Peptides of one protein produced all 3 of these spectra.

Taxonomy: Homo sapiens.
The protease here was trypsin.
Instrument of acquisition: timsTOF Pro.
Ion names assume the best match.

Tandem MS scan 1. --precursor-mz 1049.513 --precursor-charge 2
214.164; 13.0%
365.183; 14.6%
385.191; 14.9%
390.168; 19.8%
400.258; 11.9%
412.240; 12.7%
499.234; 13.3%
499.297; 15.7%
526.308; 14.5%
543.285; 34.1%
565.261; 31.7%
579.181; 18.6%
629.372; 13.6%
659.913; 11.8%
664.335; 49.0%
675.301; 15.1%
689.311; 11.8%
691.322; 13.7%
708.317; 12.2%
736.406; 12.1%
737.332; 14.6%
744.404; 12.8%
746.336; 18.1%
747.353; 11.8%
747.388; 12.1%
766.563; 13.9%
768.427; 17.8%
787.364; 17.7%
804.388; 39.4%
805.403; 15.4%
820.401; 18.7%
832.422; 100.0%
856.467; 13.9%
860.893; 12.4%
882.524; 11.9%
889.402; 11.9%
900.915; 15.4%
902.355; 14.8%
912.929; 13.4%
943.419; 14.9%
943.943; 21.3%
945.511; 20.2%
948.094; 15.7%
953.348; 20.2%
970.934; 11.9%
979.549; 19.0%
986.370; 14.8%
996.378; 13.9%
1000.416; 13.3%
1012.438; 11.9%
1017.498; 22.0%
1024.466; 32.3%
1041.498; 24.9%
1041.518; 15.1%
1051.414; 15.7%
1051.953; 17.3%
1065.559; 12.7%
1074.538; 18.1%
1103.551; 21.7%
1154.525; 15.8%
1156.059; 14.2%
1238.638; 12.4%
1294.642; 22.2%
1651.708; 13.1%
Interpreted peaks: y3 +AM[Oxidation]K (365.183) | y5 +EA (565.261) | y6 +V (664.335) | y8 +PA (832.422) | y9 +L (945.511) | y10 +E (1074.538) | y12 +GY (1294.642) | y17^2 (943.419) | b5 (543.285) | b7 +NF (804.388) | b9 +GY (1024.466) | y8-CH4SO (768.427) | b7-NH3 (787.364)
Possible identities: {"LVSQDNFGYELPAVEAAM[Oxidation]K": "firm"}

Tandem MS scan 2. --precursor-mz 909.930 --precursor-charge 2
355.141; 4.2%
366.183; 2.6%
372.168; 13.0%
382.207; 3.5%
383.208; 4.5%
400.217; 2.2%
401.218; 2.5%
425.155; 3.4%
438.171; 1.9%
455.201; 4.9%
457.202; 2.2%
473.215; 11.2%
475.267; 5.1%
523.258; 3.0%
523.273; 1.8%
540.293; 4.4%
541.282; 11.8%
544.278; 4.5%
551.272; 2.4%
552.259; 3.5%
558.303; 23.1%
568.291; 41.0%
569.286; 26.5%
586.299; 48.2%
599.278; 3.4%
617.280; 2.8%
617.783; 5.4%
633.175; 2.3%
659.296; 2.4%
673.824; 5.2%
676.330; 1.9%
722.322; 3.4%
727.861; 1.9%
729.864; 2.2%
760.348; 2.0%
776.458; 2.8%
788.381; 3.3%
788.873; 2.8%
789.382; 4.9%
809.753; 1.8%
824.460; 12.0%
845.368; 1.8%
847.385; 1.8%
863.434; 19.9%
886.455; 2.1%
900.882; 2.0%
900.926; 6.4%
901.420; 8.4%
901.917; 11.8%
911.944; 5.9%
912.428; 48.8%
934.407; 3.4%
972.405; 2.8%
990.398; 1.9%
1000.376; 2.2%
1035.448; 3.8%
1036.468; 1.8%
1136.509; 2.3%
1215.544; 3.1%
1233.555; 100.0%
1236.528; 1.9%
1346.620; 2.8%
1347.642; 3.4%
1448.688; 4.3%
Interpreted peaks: y5 (544.278) | y6 +D (659.296) | y7 +T (760.348) | y8 +S (847.385) | y9 +S (934.407) | y10 +T (1035.448) | y11 +T (1136.509) | y12 +P (1233.555) | y12^2 (617.280) | y13 +L (1346.620) | y13^2 (673.824) | y15^2 +QT (788.381) | b3 +WGQ (372.168) | b4 +T (473.215) | b5 +L (586.299) | y12-H2O (1215.544) | b3-NH3 (355.141) | b4-H2O (455.201) | b5-H2O (568.291) | a5 (558.303) | precursor-H2O^2 (900.926) | precursor-NH3^2 (901.420) | internal-GQTL (400.217) | precursor-NH3^2 isotope (901.917)
Possible identities: {"WGQTLPTTSSTDEGNPK": "firm"}

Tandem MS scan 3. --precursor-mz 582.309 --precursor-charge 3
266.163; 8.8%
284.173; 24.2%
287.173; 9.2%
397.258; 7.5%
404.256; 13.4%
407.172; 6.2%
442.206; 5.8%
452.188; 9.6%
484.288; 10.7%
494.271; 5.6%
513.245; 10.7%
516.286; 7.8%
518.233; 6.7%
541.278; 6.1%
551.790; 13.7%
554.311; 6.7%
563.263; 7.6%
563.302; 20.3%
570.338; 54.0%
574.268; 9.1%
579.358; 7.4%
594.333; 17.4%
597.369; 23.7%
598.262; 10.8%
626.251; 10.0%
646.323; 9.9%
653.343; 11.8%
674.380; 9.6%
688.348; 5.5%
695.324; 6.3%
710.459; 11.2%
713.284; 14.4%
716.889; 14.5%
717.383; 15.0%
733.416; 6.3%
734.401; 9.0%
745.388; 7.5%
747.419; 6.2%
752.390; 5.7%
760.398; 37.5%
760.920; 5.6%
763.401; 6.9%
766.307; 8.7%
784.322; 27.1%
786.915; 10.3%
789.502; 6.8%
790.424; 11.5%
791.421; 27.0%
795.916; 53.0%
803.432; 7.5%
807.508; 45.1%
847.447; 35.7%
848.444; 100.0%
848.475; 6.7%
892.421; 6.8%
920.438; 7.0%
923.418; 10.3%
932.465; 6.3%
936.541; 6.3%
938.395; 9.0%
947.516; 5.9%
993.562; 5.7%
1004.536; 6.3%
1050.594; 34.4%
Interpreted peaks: y2 +HK (284.173) | y3 +L (397.258) | y4 +S (484.288) | y5 +L (597.369) | y6 +L (710.459) | y7 +P (807.508) | y7^2 (404.256) | y8 +E (936.541) | y9 +G (993.562) | y10 +G (1050.594) | y11^2 +H (594.333) | y14^2 +GST (716.889) | y15^2 +S (760.398) | y16^2 +A (795.916) | b8 (695.324) | b11 +GGE (938.395) | b12^2 +P (518.233) | y2-H2O (266.163) | y5-H2O (579.358) | y7-H2O (789.502) | y16-H2O^2 (786.915)
Possible identities: {"GPASGSTHGGEPLLSLHK": "firm"}

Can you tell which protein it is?
Spectrin beta chain, non-erythrocytic 4 (SPTBN4, Q9H254).